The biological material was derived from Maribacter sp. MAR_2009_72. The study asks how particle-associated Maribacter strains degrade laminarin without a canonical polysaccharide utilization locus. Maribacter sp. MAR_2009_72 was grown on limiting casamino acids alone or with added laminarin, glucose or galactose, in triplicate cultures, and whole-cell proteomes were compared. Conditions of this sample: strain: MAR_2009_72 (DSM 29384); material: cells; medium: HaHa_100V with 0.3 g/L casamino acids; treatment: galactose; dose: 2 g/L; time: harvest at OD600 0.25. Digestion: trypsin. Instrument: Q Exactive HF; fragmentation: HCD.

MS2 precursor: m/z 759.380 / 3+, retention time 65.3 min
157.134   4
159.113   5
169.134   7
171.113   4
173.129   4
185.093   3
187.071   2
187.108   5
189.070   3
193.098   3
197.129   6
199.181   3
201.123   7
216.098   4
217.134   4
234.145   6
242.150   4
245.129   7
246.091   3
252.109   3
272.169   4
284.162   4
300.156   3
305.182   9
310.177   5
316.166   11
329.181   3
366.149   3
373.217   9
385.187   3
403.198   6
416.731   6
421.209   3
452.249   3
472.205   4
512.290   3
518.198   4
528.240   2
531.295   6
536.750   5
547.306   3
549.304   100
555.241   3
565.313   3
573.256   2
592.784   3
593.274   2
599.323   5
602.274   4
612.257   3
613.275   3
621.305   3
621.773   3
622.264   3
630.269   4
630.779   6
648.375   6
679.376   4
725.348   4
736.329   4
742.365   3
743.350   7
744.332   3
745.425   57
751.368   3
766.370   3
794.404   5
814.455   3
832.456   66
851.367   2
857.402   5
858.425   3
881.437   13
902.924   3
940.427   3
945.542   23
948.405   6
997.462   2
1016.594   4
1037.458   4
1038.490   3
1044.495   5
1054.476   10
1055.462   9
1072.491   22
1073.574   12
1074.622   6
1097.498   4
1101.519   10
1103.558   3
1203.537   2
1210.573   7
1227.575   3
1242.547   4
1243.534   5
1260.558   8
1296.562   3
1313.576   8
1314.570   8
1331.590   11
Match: IGEGDTGLNTGGMGAISPVPFASK
P(correct): 99%
Next best: n/a
Theoretical neutral mass: 2275.1154 Da; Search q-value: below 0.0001; Observed mass: 2275.118 Da
Assignments: {"internal-PV-CO": 169.134, "b2": 171.113, "internal-IS-CO": 173.129, "internal-SP": 185.093, "internal-GE": 187.071, "internal-GM": 189.070, "internal-PV": 197.129, "internal-IS": 201.123, "internal-NT": 216.098, "internal-PF-CO": 217.134, "y2": 234.145, "internal-GAI": 242.150, "internal-PF": 245.129, "internal-GGM": 246.091, "internal-SPV": 284.162, "b3": 300.156, "y3": 305.182, "internal-PFA": 316.166, "internal-LNT": 329.181, "y7(2+)": 373.217, "internal-PFAS": 403.198, "y8(2+)": 416.731, "y4": 452.249, "b5": 472.205, "internal-PVPFA": 512.290, "y5-H2O": 531.295, "y5": 549.304, "b6-H2O": 555.241, "b6": 573.256, "internal-PVPFAS": 599.323, "b7-H2O": 612.257, "b7": 630.269, "y6": 648.375, "b8-H2O": 725.348, "b8": 743.350, "y7": 745.425, "y8-H2O": 814.455, "y8": 832.456, "b9": 857.402, "y9": 945.542, "b11-H2O": 997.462, "a12": 1044.495, "b12-H2O": 1054.476, "b12-NH3": 1055.462, "b12": 1072.491, "b13": 1203.537, "b14-H2O": 1242.547, "b14-NH3": 1243.534, "b14": 1260.558, "b15-H2O": 1313.576, "b15-NH3": 1314.570, "b15": 1331.590}